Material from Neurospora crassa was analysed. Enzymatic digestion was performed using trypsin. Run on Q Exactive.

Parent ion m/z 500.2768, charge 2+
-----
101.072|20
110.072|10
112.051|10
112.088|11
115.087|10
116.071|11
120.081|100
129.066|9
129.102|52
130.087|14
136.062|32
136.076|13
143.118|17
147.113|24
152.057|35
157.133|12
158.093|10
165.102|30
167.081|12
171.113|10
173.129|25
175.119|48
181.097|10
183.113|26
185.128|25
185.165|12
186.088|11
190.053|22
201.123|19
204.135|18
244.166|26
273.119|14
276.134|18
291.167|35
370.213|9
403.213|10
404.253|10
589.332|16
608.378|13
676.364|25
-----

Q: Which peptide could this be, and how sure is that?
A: [Gln->pyro-Glu]-QVLSGQISGK - 99%

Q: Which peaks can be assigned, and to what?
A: y1-H2O = 129.102, y3 = 291.167, a2 = 183.113, y7 = 676.364, y1 = 147.113, imm Q = 101.072, y2 = 204.135, y6 = 589.332, y1-NH3 = 130.087, int SGQ = 273.119, y4 = 404.253